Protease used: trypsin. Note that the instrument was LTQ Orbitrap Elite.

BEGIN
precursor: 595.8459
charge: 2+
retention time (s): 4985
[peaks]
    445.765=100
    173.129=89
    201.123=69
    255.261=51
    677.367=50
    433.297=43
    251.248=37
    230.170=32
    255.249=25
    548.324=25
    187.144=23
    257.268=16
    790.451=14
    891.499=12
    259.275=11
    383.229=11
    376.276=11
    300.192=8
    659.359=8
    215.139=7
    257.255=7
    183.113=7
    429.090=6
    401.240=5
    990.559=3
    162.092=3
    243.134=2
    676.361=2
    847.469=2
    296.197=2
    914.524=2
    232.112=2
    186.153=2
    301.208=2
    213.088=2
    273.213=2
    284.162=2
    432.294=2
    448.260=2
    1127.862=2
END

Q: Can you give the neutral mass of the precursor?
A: The m/z less the proton mass (1.00728), all multiplied by 2, is 1189.677 Da.

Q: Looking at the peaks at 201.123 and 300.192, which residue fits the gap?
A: Taking the difference yields 99.069, in agreement with valine (V), residue mass 99.068.

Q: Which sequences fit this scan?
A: SIVTIEDGK(+229.16) 0.99

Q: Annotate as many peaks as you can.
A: 173.129 -> a2, 183.113 -> b2-H2O, 187.144 -> int(TI-CO), 201.123 -> b2, 215.139 -> int(TI), 230.170 -> whole tag, 243.134 -> int(IE), 300.192 -> b3, 376.276 -> y1, 383.229 -> b4-H2O, 401.240 -> b4, 433.297 -> y2, 548.324 -> y3, 659.359 -> y4-H2O, 677.367 -> y4, 790.451 -> y5, 891.499 -> y6, 990.559 -> y7